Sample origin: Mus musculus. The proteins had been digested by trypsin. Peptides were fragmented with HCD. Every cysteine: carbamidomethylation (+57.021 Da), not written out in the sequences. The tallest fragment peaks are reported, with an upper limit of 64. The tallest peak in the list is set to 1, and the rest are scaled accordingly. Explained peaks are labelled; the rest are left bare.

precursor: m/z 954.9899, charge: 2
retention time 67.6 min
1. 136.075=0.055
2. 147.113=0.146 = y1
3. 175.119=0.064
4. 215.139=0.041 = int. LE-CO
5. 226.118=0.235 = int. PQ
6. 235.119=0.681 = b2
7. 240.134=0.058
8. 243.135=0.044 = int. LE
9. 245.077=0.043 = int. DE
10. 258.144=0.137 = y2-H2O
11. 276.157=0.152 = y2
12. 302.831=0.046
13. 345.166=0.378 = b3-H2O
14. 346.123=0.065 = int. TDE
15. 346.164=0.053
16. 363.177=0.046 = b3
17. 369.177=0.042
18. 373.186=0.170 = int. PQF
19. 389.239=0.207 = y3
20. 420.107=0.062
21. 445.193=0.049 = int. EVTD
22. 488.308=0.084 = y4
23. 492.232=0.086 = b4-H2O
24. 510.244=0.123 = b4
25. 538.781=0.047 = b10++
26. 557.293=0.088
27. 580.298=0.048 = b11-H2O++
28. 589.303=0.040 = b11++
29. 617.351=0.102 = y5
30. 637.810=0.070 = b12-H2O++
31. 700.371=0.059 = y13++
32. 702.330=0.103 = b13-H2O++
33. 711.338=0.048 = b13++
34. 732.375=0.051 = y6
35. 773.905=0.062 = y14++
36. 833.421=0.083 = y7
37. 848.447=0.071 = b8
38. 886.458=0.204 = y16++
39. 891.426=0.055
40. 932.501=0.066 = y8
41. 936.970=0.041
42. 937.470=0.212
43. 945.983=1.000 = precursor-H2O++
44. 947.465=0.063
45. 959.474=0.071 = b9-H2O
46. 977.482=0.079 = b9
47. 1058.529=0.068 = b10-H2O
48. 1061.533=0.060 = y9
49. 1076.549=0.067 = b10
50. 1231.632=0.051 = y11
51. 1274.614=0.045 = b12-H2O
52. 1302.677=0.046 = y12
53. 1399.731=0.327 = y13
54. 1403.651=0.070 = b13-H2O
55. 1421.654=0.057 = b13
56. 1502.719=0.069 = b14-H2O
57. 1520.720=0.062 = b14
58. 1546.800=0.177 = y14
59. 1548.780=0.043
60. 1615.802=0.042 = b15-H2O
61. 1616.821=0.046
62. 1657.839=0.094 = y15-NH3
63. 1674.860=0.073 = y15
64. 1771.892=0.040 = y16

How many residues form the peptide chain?
Residues: 17.

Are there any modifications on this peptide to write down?
No modification to report.

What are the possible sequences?
HPQFPAGLEVTDEVLEK (very strong)